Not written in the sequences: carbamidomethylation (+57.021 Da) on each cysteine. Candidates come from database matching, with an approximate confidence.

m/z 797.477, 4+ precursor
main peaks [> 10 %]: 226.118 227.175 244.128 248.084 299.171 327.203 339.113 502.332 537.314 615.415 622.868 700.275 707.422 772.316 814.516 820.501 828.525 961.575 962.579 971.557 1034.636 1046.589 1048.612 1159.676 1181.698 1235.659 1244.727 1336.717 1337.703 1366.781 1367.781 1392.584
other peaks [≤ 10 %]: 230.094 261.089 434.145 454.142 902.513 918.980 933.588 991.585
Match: LVNLQHLDLLNNKLVTLPVSFAQLKNLK picked at isotope +1
Chance of being right: 90%
Alternatives: -
Mods: none
Formula: C147H249N39O39
Matched intensity: 34%
Bonds covered: 9 of 27
Protein: Leucine-rich repeat-containing protein 59 (LRRC59, Q96AG4)
Residues: 84-111
Measured neutral mass: 3185.879 Da (M+1 peak)
Assignments:
y4	502.33
y5	615.42
y7	814.52
y8	961.58
y9	1048.61
y11	1244.73
y11²⁺	622.87
b3	327.20
b9	1046.59
b10	1159.68
b17-H2O²⁺	962.58

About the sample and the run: The sample originates from Homo sapiens. The sample: clinical group: rheumatoid arthritis; material: CD14+ monocytes; method: LC-MS/MS Q Exactive. Proteolytic enzyme: trypsin. The method of fragmentation was HCD.